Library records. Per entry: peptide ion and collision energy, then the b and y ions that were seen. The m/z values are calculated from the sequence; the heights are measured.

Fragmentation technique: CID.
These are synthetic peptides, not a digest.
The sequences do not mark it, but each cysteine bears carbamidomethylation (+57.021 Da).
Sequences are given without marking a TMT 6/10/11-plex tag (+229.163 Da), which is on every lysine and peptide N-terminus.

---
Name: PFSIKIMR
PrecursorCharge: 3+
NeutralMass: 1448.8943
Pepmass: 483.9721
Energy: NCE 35
peaks:
  - [175.119, 166, "y1"]
  - [306.159, 21, "y2"]
  - [388.754, 21, "y4(2+)"]
  - [419.243, 31, "y3"]
  - [445.296, 42, "y5(2+)"]
  - [474.291, 114, "b2"]
  - [488.812, 21, "y6(2+)"]
  - [516.336, 541, "b5(2+)"]
  - [561.323, 94, "b3"]
  - [562.347, 104, "y7(2+)"]
  - [572.878, 999, "b6(2+)"]
  - [638.399, 728, "b7(2+)"]
  - [674.407, 21, "b4"]
  - [776.501, 10, "y4"]
  - [976.617, 10, "y6"]

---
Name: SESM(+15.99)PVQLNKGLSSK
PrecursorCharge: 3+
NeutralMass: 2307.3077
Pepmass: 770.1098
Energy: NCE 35
peaks:
  - [446.245, 333, "b2"]
  - [550.340, 333, "y3"]
  - [680.312, 333, "b4"]
  - [720.445, 666, "y5"]
  - [815.009, 999, "y11(2+)"]
  - [932.042, 333, "y13(2+)"]
  - [1077.703, 666, "y6"]

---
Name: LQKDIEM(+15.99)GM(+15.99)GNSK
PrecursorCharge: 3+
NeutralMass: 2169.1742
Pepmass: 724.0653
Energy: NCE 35
peaks:
  - [472.302, 999, "b4(2+)"]
  - [528.845, 125, "b5(2+)"]
  - [593.366, 375, "b6(2+)"]
  - [634.372, 125, "y4"]
  - [666.883, 125, "b7(2+)"]

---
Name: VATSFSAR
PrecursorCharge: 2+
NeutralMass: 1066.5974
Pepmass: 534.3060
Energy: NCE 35
peaks:
  - [175.119, 218, "y1"]
  - [246.156, 54, "y2"]
  - [329.239, 454, "b1"]
  - [333.188, 36, "y3"]
  - [370.190, 36, "y7(2+)"]
  - [400.276, 218, "b2"]
  - [480.257, 182, "y4"]
  - [501.323, 763, "b3"]
  - [567.289, 127, "y5"]
  - [588.355, 345, "b4"]
  - [668.336, 381, "y6"]
  - [735.424, 345, "b5"]
  - [739.373, 999, "y7"]
  - [822.456, 490, "b6"]
  - [893.493, 363, "b7"]

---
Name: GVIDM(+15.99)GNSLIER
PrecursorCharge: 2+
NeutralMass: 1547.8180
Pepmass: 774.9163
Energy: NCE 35
peaks:
  - [287.192, 67, "b1"]
  - [386.260, 133, "b2"]
  - [499.344, 133, "b3"]
  - [614.371, 999, "b4"]
  - [935.461, 533, "y8"]
  - [1050.488, 133, "y9"]
  - [1163.573, 67, "y10"]
  - [1374.714, 133, "b11"]

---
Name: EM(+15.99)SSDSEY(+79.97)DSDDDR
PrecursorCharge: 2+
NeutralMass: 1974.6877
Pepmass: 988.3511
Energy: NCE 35
peaks:
  - [290.146, 110, "y2"]
  - [359.213, 160, "b1"]
  - [506.248, 100, "b2"]
  - [547.669, 60, "y8(2+)"]
  - [591.185, 100, "y9(2+)"]
  - [593.280, 90, "b3"]
  - [607.232, 500, "y5"]
  - [648.699, 10, "y10(2+)"]
  - [680.312, 70, "b4"]
  - [722.259, 100, "y6"]
  - [735.731, 120, "y12(2+)"]
  - [795.339, 609, "b5"]
  - [882.371, 180, "b6"]
  - [965.288, 999, "y7"]
  - [1011.414, 40, "b7"]
  - [1094.331, 50, "y8"]
  - [1181.363, 639, "y9"]
  - [1254.443, 220, "b8"]
  - [1296.390, 100, "y10"]
  - [1369.470, 450, "b9"]
  - [1456.502, 40, "b10"]
  - [1470.454, 30, "y12"]
  - [1571.529, 20, "b11"]
  - [1617.489, 50, "y13"]
  - [1686.556, 190, "b12"]
  - [1801.583, 200, "b13"]